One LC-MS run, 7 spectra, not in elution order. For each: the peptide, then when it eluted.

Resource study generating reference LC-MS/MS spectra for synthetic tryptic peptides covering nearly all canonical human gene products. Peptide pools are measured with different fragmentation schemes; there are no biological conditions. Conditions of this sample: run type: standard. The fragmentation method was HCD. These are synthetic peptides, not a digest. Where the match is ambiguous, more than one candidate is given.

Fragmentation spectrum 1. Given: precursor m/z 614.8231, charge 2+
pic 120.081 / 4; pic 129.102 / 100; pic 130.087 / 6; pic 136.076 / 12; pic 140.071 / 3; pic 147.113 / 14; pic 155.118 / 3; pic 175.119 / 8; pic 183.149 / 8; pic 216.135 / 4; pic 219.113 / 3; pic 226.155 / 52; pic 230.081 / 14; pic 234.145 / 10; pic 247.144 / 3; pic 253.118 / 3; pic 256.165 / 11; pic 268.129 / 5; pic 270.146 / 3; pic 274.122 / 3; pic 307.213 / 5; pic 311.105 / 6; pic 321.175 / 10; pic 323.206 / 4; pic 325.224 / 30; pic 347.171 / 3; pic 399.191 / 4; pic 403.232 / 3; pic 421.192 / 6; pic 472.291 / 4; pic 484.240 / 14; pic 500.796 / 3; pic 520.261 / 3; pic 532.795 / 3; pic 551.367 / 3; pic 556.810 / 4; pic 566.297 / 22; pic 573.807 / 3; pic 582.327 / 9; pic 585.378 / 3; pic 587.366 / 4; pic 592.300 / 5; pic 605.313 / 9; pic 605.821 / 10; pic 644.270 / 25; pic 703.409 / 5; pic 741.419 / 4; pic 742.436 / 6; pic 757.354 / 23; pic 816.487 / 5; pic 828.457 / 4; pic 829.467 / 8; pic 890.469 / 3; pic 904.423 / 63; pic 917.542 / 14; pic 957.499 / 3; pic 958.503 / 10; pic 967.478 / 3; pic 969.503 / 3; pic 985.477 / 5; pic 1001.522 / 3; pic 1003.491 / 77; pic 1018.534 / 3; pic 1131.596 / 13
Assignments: {"y1+ +K": 147.113, "y2+ +S": 234.145, "y3+ +S": 321.175, "y4+ +Y": 484.240, "y5+ +C[+57.0215]": 644.270, "y6+ +L": 757.354, "y7+ +F": 904.423, "y8+ +V": 1003.491, "y9+ +K": 1131.596, "y9++": 566.297, "b2+ +PK": 226.155, "b3+ +V": 325.224, "b4+ +F": 472.291, "b5+ +L": 585.378, "y1-H2O+": 129.102, "y1-NH3+": 130.087, "y2-H2O+": 216.135, "y8-H2O+": 985.477, "b3-H2O+": 307.213, "precursor-H2O++": 605.821, "int VF": 247.144, "int LC[+57.0215]": 274.122, "int FLC[+57.0215]": 421.192, "int VFLC[+57.0215]": 520.261, "F immonium": 120.081, "Y immonium": 136.076}
Peptide call: PKVFLC[+57.0215]YSSK
ID confidence: high, 99%
Eluted at 28.2 min

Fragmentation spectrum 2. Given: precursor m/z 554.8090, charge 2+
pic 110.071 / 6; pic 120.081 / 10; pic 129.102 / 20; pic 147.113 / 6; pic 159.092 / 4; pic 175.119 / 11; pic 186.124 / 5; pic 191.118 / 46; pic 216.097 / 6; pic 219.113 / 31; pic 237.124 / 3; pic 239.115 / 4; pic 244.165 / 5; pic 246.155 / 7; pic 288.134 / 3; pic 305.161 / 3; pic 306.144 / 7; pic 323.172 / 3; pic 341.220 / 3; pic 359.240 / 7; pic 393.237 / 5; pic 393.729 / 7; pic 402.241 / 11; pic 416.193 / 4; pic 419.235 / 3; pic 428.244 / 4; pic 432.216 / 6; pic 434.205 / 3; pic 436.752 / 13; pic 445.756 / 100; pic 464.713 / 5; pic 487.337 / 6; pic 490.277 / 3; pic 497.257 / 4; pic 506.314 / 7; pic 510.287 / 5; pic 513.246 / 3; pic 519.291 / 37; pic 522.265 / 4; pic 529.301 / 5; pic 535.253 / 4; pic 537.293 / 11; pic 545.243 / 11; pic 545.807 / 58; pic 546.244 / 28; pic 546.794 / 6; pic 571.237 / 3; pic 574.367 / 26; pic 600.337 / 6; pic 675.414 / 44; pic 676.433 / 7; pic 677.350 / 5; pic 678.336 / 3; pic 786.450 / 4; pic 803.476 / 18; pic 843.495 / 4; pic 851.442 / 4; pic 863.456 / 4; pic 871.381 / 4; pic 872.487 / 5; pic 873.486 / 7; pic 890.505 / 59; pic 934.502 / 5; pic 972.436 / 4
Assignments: {"y1+ +R": 175.119, "y2+ +A": 246.155, "y3+ +L": 359.240, "y4+ +K": 487.337, "y5+ +S": 574.367, "y6+ +T": 675.414, "y7+ +Q": 803.476, "y7++": 402.241, "y8+ +S": 890.505, "y8++": 445.756, "y9++ +F": 519.291, "b2+ +AF": 219.113, "b3+ +S": 306.144, "b4+ +Q": 434.205, "b5+ +T": 535.253, "b8+ +SKL": 863.456, "b9+ +A": 934.502, "y7-NH3+": 786.450, "y7-H2O++": 393.237, "y7-NH3++": 393.729, "y8-H2O+": 872.487, "y8-NH3+": 873.486, "y8-H2O++": 436.752, "y9-H2O++": 510.287, "b3-H2O+": 288.134, "b4-H2O+": 416.193, "a2+": 191.118, "precursor-H2O++": 545.807, "int SQ": 216.097, "F immonium": 120.081}
Peptide call: AFSQTSKLAR
ID confidence: high, 99%
Eluted at 17.5 min

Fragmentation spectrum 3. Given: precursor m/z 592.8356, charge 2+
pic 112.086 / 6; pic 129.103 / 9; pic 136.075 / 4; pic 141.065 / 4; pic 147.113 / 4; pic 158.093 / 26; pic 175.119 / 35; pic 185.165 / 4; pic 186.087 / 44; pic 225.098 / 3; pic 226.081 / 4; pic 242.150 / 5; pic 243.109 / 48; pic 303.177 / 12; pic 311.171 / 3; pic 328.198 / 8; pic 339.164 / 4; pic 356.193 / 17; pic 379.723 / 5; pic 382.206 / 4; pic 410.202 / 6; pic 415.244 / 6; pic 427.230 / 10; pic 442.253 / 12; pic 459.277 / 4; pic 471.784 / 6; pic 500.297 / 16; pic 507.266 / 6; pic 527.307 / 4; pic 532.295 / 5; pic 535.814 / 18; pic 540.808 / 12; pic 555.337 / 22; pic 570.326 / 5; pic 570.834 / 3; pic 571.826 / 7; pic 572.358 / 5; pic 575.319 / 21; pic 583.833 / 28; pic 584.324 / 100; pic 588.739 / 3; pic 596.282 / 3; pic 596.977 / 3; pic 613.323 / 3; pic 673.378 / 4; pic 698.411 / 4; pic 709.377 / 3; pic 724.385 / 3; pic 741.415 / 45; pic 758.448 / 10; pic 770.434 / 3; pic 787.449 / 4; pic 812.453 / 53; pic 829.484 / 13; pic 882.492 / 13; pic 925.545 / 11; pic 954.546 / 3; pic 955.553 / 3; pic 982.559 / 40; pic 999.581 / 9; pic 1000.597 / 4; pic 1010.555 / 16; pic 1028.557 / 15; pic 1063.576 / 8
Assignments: {"y1+ +R": 175.119, "y2+ +Q": 303.177, "y3+ +R": 459.277, "y4+ +L": 572.358, "y5+ +W": 758.448, "y5++": 379.723, "y6+ +A": 829.484, "y6++": 415.244, "y7++ +L": 471.784, "y8+ +G": 999.581, "y8++": 500.297, "y9++ +A": 535.814, "b2+ +NA": 186.087, "b3+ +G": 243.109, "b4+ +L": 356.193, "b5+ +A": 427.230, "b8+ +WLR": 882.492, "b9+ +Q": 1010.555, "y3-NH3+": 442.253, "y4-NH3+": 555.337, "y5-NH3+": 741.415, "y6-NH3+": 812.453, "y7-NH3+": 925.545, "y8-NH3+": 982.559, "y9-NH3++": 527.307, "b3-H2O+": 225.098, "b3-NH3+": 226.081, "b4-NH3+": 339.164, "b5-NH3+": 410.202, "b6-NH3+": 596.282, "b7-NH3+": 709.377, "a2+": 158.093, "a4+": 328.198, "precursor-H2O++": 583.833, "precursor-NH3++": 584.324, "int AGL": 242.150, "R-NH3 immonium": 112.086}
Peptide call: NAGLAWLRQR
ID confidence: high, 99%
Eluted at 33.4 min

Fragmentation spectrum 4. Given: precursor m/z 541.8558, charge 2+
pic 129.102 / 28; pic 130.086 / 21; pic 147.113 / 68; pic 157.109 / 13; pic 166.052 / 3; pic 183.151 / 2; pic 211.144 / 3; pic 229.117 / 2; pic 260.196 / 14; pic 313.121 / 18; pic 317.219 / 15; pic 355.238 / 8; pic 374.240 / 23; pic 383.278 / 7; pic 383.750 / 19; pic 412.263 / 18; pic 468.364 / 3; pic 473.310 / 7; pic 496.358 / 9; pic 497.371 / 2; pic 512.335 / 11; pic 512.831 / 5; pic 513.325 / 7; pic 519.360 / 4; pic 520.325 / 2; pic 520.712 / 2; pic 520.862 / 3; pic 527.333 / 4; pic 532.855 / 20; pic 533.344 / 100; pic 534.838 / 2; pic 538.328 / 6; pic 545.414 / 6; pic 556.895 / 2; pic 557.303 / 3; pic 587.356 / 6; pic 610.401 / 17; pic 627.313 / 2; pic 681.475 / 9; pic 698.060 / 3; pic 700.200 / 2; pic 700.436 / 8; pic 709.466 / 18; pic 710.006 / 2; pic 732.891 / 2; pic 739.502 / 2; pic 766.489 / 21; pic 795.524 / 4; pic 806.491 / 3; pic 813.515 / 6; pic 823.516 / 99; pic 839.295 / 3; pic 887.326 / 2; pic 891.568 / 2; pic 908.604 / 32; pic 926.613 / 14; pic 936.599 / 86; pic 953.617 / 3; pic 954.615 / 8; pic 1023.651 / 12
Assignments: {"y1+ +K": 147.113, "y2+ +I": 260.196, "y3+ +G": 317.219, "y4+ +G": 374.240, "y5+ +V": 473.310, "y6+ +N": 587.356, "y7+ +I": 700.436, "y8+ +I": 813.515, "y9+ +I": 926.613, "b3+ +RII": 383.278, "b4+ +I": 496.358, "b5+ +N": 610.401, "b6+ +V": 709.466, "b6++": 355.238, "b7+ +G": 766.489, "b7++": 383.750, "b8+ +G": 823.516, "b8++": 412.263, "b9+ +I": 936.599, "y1-H2O+": 129.102, "y1-NH3+": 130.086, "b8-NH3+": 806.491, "a4+": 468.364, "a6+": 681.475, "a8+": 795.524, "a9+": 908.604, "precursor-H2O++": 532.855, "precursor-NH3++": 533.344}
Peptide call: RIIINVGGIK
ID confidence: high, 99%
Eluted at 33.7 min

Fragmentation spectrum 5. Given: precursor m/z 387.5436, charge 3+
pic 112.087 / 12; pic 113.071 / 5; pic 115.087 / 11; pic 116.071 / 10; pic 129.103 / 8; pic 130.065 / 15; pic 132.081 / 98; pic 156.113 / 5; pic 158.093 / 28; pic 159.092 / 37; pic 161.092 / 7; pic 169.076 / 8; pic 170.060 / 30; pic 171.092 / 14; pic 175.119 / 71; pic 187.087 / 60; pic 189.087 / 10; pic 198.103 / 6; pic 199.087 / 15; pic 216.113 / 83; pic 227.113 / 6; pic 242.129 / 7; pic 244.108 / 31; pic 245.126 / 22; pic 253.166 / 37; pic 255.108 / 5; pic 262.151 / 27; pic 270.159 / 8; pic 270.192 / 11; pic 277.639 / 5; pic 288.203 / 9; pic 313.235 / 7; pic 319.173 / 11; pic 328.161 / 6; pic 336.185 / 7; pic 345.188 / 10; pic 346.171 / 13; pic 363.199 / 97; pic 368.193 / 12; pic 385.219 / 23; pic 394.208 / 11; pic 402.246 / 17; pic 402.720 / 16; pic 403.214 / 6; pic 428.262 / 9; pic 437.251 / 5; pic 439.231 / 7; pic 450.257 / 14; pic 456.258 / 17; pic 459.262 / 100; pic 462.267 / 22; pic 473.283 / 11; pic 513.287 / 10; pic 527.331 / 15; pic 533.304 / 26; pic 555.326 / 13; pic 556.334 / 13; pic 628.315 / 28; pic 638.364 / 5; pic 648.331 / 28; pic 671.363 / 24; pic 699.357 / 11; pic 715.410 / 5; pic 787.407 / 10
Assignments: {"y1+ +R": 175.119, "y2+ +S": 262.151, "y3+ +T": 363.199, "y4+ +V": 462.267, "y5+ +A": 533.304, "y6+ +D": 648.331, "y7++ +R": 402.720, "y8++ +L": 459.262, "b2+ +GW": 244.108, "b5+ +LRD": 628.315, "b6+ +A": 699.357, "y1-NH3+": 158.093, "y2-NH3+": 245.126, "y3-H2O+": 345.188, "y3-NH3+": 346.171, "y7-NH3+": 787.407, "y7-NH3++": 394.208, "y8-H2O++": 450.257, "a2+": 216.113, "a6+": 671.363, "int TS-CO": 161.092, "int TS": 189.087, "int LR": 270.192, "int LRD": 385.219, "int LRDA": 456.258, "R-NH3 immonium": 112.087, "W immonium": 159.092}
Peptide call: GWLRDAVTSR
ID confidence: high, 99%
Eluted at 29.2 min

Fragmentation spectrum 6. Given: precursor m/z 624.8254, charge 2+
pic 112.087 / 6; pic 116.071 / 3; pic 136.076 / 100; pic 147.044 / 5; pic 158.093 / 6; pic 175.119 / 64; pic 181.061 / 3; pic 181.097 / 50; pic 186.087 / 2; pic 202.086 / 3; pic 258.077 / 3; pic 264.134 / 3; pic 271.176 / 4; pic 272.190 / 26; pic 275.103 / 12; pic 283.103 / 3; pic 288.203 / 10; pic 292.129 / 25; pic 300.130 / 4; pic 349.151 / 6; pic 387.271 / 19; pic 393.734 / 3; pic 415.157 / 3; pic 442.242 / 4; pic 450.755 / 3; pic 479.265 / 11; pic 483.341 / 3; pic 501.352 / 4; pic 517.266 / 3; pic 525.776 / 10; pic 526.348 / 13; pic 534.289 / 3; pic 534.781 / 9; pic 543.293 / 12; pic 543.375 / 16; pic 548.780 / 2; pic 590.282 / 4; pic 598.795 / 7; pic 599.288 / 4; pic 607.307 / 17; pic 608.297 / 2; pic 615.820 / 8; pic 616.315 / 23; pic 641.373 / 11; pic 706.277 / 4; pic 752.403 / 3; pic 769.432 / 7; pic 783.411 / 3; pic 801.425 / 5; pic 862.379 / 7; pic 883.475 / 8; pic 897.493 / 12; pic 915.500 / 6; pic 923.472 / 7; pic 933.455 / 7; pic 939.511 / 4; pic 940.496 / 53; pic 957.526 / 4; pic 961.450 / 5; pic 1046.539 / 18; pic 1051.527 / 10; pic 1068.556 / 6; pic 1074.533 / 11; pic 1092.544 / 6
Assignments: {"y1+ +R": 175.119, "y2+ +L": 288.203, "y3+ +V": 387.271, "y4+ +R": 543.375, "y6++ +QD": 393.734, "y7++ +N": 450.755, "y8+ +G": 957.526, "y8++": 479.265, "y9++ +Q": 543.293, "b2+ +YQ": 292.129, "b3+ +G": 349.151, "b6+ +NQD": 706.277, "b7+ +R": 862.379, "b8+ +V": 961.450, "b9+ +L": 1074.533, "y1-NH3+": 158.093, "y2-NH3+": 271.176, "y4-NH3+": 526.348, "y5-NH3+": 641.373, "y6-NH3+": 769.432, "y7-NH3+": 883.475, "y7-NH3++": 442.242, "y8-H2O+": 939.511, "y8-NH3+": 940.496, "y9-NH3+": 1068.556, "y9-H2O++": 534.289, "y9-NH3++": 534.781, "b2-NH3+": 275.103, "a2+": 264.134, "a8+": 933.455, "a9+": 1046.539, "precursor-H2O++": 615.820, "precursor-NH3++": 616.315, "int QG": 186.087, "int QGN": 300.130, "int GNQD": 415.157, "R-NH3 immonium": 112.087, "Y immonium": 136.076}
Peptide call: YQGNQDRVLR
ID confidence: high, 99%
Eluted at 16.0 min

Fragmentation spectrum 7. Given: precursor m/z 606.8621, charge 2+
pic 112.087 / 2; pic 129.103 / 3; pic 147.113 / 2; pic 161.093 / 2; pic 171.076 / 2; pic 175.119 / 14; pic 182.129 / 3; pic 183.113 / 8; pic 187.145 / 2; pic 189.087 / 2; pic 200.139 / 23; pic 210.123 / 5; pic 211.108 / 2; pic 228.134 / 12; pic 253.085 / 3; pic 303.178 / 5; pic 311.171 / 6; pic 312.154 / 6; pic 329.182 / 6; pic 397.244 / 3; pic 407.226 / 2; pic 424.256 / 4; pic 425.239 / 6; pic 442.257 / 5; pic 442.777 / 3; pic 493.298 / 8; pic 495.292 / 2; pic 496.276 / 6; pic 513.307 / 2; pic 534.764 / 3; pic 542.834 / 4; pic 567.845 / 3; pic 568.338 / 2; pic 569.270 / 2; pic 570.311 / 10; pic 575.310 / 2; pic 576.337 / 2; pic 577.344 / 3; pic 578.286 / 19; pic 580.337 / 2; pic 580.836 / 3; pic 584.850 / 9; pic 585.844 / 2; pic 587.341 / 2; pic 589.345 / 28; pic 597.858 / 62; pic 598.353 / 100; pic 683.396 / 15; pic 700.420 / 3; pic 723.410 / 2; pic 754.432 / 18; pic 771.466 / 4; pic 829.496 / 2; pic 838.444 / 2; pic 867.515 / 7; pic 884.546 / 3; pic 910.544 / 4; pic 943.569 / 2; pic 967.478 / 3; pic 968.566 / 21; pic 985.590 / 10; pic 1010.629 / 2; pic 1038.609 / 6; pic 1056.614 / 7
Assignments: {"y1+ +R": 175.119, "y2+ +Q": 303.178, "y4+ +QR": 587.341, "y5+ +L": 700.420, "y6+ +A": 771.466, "y7+ +L": 884.546, "y7++": 442.777, "y8+ +T": 985.590, "y8++": 493.298, "y9++ +V": 542.834, "b2+ +QV": 228.134, "b3+ +T": 329.182, "b4+ +L": 442.257, "b5+ +A": 513.307, "b7+ +LQ": 754.432, "b8+ +R": 910.544, "b9+ +Q": 1038.609, "y4-NH3+": 570.311, "y5-NH3+": 683.396, "y7-NH3+": 867.515, "y8-NH3+": 968.566, "b2-H2O+": 210.123, "b2-NH3+": 211.108, "b3-H2O+": 311.171, "b3-NH3+": 312.154, "b4-H2O+": 424.256, "b4-NH3+": 425.239, "b5-H2O+": 495.292, "b5-NH3+": 496.276, "a2+": 200.139, "precursor-H2O++": 597.858, "precursor-NH3++": 598.353, "R-NH3 immonium": 112.087}
Peptide call: QVTLALQRQR
ID confidence: high, 99%
Eluted at 24.2 min